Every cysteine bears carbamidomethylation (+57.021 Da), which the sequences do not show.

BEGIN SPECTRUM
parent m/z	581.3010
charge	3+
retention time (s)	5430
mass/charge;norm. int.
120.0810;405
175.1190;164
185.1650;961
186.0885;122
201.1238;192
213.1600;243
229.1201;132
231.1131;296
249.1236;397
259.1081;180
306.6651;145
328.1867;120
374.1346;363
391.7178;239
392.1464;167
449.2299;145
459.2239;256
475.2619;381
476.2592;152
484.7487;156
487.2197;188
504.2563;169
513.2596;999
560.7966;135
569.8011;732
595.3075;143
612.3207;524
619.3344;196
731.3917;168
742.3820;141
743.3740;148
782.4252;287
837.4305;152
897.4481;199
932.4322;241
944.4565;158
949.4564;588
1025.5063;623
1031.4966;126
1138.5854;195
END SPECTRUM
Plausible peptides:
- EFDLVIGADGLHSNVR - 99%
Theoretical neutral mass: 1740.8795 Da
Share of listed intensity explained: 76%
Cleavages seen: 10 of 15
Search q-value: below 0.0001
Protein: Uncharacterized protein Rv1260 (Rv1260, P9WM51)
Location: 148-163
Taxon: Mycobacterium tuberculosis
Neutral mass: 1740.881 Da
Assignments: immonium F at 120.0810, y1 at 175.1190, internal LV-CO at 185.1650, internal DL-CO at 201.1238, internal LV at 213.1600, internal DL at 229.1201, a2 at 249.1236, b2-H2O at 259.1081, y5++ at 306.6651, internal DLV at 328.1867, b3-H2O at 374.1346, y7++ at 391.7178, b3 at 392.1464, y8++ at 449.2299, y4 at 475.2619, y9++ at 484.7487, b4-H2O at 487.2197, y10-H2O++ at 504.2563, y10++ at 513.2596, y11-H2O++ at 560.7966, y11++ at 569.8011, y5 at 612.3207, y12++ at 619.3344, y7 at 782.4252, y8 at 897.4481, y10 at 1025.5063, y11 at 1138.5854

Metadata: The specimen is from Mycobacterium tuberculosis H37Rv. Protein cleavage by trypsin. The instrument in this experiment was Orbitrap Eclipse.